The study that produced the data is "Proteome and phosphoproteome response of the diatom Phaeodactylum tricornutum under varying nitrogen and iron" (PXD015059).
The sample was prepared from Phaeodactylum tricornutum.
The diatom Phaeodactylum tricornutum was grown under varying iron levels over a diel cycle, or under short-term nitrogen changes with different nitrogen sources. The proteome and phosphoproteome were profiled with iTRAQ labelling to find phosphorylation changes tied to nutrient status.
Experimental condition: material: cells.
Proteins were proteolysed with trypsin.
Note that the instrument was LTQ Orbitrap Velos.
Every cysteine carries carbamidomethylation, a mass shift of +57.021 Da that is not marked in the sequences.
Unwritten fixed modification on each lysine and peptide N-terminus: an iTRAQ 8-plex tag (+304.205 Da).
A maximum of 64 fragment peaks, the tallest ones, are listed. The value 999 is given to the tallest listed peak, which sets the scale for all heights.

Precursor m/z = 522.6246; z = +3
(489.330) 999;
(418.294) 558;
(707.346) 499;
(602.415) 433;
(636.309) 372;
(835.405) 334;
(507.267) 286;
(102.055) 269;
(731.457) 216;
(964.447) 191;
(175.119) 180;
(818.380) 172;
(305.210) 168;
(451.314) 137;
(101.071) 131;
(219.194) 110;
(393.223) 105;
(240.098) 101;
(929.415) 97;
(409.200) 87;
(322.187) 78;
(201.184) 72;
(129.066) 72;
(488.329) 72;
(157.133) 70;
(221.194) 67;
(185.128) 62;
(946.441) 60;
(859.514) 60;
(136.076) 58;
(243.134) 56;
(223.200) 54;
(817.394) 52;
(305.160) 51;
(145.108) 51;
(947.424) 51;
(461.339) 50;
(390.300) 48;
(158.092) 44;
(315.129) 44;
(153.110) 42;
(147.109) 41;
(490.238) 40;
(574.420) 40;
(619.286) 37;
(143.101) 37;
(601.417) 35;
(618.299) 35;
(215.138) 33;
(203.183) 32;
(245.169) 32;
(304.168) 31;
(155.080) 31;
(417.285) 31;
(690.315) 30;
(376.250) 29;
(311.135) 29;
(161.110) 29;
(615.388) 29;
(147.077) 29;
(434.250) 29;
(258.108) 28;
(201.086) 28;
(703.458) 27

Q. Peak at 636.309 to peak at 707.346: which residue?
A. The two peaks differ by 71.037; this matches alanine (A), residue mass 71.037.

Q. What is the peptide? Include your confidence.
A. IALEQAENAFR 99%

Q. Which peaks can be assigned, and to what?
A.
101.07 imm(Q)
102.06 imm(E)
157.13 int(AL-28)
158.09 y1-17
175.12 y1
185.13 int(AL)
201.09 int(AE)
215.14 int(LE-28)
240.10 int(EQ-18)
243.13 int(LE)
258.11 int(EQ)
305.16 y2-17
305.21 tag ion
315.13 int(AEN)
322.19 y2
390.30 a1
393.22 y3
409.20 y7-18(2+)
418.29 b1
461.34 a2
489.33 b2
490.24 y4-17
507.27 y4
574.42 a3
602.42 b3
618.30 y5-18
619.29 y5-17
636.31 y5
690.32 y6-17
707.35 y6
731.46 b4
817.39 y7-18
818.38 y7-17
835.41 y7
859.51 b5
946.44 y8-18
947.42 y8-17
964.45 y8

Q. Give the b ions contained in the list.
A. b1, b2, b3, b4 and b5.

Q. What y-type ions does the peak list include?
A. y1, y2, y3, y4, y5, y6, y7 and y8.

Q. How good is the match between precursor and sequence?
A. Referenced to the computed m/z of 522.6245, the error is +0.2 ppm.

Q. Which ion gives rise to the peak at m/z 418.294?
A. That's b1 at m/z 418.294, in other words the first residue (I), charge 1+.